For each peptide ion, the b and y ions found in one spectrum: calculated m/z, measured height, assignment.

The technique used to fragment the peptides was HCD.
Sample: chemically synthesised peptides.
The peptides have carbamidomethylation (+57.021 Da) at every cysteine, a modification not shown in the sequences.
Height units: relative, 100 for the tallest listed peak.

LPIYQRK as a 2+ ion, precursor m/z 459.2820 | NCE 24
(147.113, 1) [y1]
(211.144, 10) [b2]
(297.672, 1) [y4²⁺]
(303.214, 1) [y2]
(324.228, 2) [b3]
(354.214, 6) [y5²⁺]
(386.229, 1) [b6²⁺]
(402.740, 100) [y6²⁺]
(431.272, 3) [y3]
(487.292, 1) [b4]
(594.336, 13) [y4]
(615.350, 1) [b5]
(707.420, 12) [y5]
(771.451, 1) [b6]
(804.473, 6) [y6]

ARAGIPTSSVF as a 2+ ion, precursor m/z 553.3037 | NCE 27
(166.086, 73) [y1]
(228.146, 3) [b2]
(265.155, 32) [y2]
(283.674, 12) [b6²⁺]
(334.198, 33) [b7²⁺]
(356.204, 3) [b4]
(377.714, 3) [b8²⁺]
(421.230, 16) [b9²⁺]
(469.288, 76) [b5]
(470.764, 7) [b10²⁺]
(566.341, 3) [b6]
(637.319, 25) [y6]
(667.389, 22) [b7]
(754.421, 21) [b8]
(841.453, 100) [b9]
(940.521, 58) [b10]

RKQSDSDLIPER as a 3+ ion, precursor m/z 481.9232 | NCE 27
(175.119, 8) [y1]
(201.111, 11) [y3²⁺]
(207.135, 1) [b3²⁺]
(250.651, 1) [b4²⁺]
(257.653, 3) [y4²⁺]
(285.203, 1) [b2]
(304.162, 2) [y2]
(308.164, 7) [b5²⁺]
(314.195, 1) [y5²⁺]
(351.680, 2) [b6²⁺]
(401.214, 100) [y3]
(409.194, 28) [b7²⁺]
(413.262, 1) [b3]
(465.736, 39) [b8²⁺]
(500.294, 2) [b4]
(514.298, 21) [y4]
(522.278, 10) [b9²⁺]
(580.283, 1) [y10²⁺]
(615.321, 4) [b5]
(627.382, 10) [y5]
(635.325, 1) [b11²⁺]
(702.353, 2) [b6]
(742.409, 5) [y6]
(817.380, 9) [b7]
(829.441, 4) [y7]
(930.464, 20) [b8]
(944.468, 1) [y8]
(1031.500, 1) [y9]
(1043.548, 4) [b9]

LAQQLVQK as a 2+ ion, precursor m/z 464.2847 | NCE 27
(147.113, 100) [y1]
(185.128, 89) [b2]
(275.171, 29) [y2]
(487.324, 29) [y4]
(615.382, 56) [y5]
(743.441, 67) [y6]
(814.478, 89) [y7]

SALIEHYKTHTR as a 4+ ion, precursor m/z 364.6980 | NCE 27
(159.076, 26) [b2]
(175.119, 8) [y1]
(207.116, 5) [y3²⁺]
(257.640, 5) [y4²⁺]
(272.160, 2) [b3]
(276.167, 9) [y2]
(314.835, 14) [y7³⁺]
(314.840, 14) [b8³⁺]
(321.688, 4) [y5²⁺]
(357.849, 6) [y8³⁺]
(394.208, 2) [b10³⁺]
(395.544, 34) [y9³⁺]
(403.219, 15) [y6²⁺]
(413.226, 16) [y3]
(433.239, 45) [y10³⁺]
(456.918, 4) [y11³⁺]
(471.749, 82) [y7²⁺]
(471.756, 82) [b8²⁺]
(514.273, 33) [y4]
(536.270, 87) [y8²⁺]
(592.812, 100) [y9²⁺]
(642.368, 28) [y5]
(649.354, 10) [y10²⁺]
(805.432, 38) [y6]
(942.490, 5) [y7]
(942.504, 5) [b8]
(1071.533, 1) [y8]

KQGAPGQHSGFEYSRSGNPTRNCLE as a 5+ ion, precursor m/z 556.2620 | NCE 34
(148.060, 100) [y1]
(257.161, 6) [b2]
(261.145, 8) [y2]
(314.182, 3) [b3]
(385.219, 10) [b4]
(402.709, 14) [b8²⁺]
(421.175, 2) [y3]
(445.213, 4) [y7²⁺]
(446.225, 14) [b9²⁺]
(474.736, 7) [b10²⁺]
(492.229, 2) [b14³⁺]
(502.235, 6) [y8²⁺]
(544.262, 4) [b15³⁺]
(548.270, 14) [b11²⁺]
(592.280, 5) [b17³⁺]
(612.791, 8) [b12²⁺]
(630.294, 53) [b18³⁺]
(652.312, 4) [y11²⁺]
(667.352, 18) [b7]
(691.319, 6) [y5]
(694.323, 2) [b13²⁺]
(695.828, 2) [y12²⁺]
(748.362, 3) [b21³⁺]
(777.360, 7) [y13²⁺]
(792.367, 5) [y6]

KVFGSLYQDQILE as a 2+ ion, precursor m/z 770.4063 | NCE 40
(148.060, 64) [y1]
(228.171, 11) [b2]
(261.145, 100) [y2]
(375.239, 17) [b3]
(398.224, 6) [b7²⁺]
(432.261, 7) [b4]
(462.253, 3) [b8²⁺]
(519.293, 19) [b5]
(519.766, 5) [b9²⁺]
(632.377, 78) [b6]
(795.440, 53) [b7]
(923.499, 25) [b8]
(1021.520, 6) [y8]
(1038.526, 37) [b9]
(1166.584, 27) [b10]
(1279.668, 4) [b11]